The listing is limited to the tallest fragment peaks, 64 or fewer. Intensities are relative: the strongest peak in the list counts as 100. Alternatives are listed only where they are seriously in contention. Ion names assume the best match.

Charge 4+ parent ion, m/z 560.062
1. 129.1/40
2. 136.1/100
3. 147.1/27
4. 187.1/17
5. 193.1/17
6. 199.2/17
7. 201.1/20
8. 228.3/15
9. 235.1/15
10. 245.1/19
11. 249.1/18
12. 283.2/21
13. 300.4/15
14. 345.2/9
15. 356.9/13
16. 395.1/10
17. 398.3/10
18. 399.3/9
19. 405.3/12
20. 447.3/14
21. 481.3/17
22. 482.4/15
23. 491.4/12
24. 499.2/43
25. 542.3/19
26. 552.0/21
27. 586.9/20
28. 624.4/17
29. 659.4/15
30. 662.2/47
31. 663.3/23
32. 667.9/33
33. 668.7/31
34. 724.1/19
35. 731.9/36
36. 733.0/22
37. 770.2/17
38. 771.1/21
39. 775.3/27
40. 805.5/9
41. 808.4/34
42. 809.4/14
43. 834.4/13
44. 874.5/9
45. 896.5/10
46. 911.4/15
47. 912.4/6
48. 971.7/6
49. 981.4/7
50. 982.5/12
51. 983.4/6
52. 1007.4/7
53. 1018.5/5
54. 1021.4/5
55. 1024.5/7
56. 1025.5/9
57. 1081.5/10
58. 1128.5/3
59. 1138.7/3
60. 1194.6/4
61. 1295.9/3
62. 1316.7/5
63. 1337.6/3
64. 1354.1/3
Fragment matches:
147.1 → y1
447.3 → y7++
667.9 → y11++
731.9 → y12++
499.2 → b4
662.2 → b5
775.3 → b6
981.4 → b16++
1128.5 → y9-H2O
911.4 → y15-H2O++
834.4 → b14-H2O++
129.1 → a1 or y1-H2O
624.4 → y10++ or b10++
136.1 → imm. Y
663.3 → b5 13C
Candidate sequences: {"RIQTYLQSTRPIIDLYEK": 0.99}
Modified residues: none
Elemental formula: C101H165N27O30
Calculated mass: 2236.2216 Da
Observed mass: 2236.219 Da
Stretches of unproven order: R1-T4, S8-P11, I12-Y16

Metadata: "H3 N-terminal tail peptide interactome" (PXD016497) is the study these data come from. The sample was sourced from Xenopus laevis. Experimental condition: material: egg extract; extract: biotinylated H3.3 N-terminal tail peptide pull-down, streptavidin beads. The digest was prepared with trypsin. MS instrument: Orbitrap Fusion | fragmentation: HCD. Fragment masses are of low resolution, good to about 0.5 m/z.